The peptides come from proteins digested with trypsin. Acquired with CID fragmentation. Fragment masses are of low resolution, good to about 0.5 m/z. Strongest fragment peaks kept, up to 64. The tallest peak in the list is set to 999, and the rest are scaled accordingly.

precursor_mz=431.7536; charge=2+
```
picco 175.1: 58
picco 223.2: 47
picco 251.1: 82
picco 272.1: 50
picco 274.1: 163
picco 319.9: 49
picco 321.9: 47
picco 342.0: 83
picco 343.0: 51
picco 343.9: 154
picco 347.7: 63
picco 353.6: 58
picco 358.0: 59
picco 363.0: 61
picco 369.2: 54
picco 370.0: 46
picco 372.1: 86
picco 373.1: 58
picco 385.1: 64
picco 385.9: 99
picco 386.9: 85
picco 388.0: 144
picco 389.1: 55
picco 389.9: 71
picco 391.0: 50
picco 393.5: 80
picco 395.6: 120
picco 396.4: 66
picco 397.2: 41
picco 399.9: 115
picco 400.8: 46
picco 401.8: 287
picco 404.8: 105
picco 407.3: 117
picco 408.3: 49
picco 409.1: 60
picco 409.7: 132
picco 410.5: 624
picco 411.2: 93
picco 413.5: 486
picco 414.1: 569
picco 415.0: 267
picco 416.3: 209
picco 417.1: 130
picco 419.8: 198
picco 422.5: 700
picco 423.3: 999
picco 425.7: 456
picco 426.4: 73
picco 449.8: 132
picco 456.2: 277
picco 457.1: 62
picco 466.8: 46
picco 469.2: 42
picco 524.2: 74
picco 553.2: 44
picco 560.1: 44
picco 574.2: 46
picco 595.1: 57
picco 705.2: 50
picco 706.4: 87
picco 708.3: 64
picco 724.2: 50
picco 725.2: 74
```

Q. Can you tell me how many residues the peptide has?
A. 7 amino acid residues.

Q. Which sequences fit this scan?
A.
#1 HLRPSPR - 95%

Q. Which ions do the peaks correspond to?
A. 175.1 = y1, 272.1 = y2, 456.2 = y4, 251.1 = b2, 407.3 = b3, 223.2 = a2, 422.5 = precursor-H2O^2, 457.1 = y4+i

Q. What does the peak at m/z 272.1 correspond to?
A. m/z 272.1, ion y2, the last 2 residues (PR), charge 1+.

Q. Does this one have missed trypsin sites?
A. Missed cleavages: none.

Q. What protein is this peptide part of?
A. Thiamine-monophosphate kinase (thiL, Q8XE87), residues 190 to 196.

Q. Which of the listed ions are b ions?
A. b2 and b3.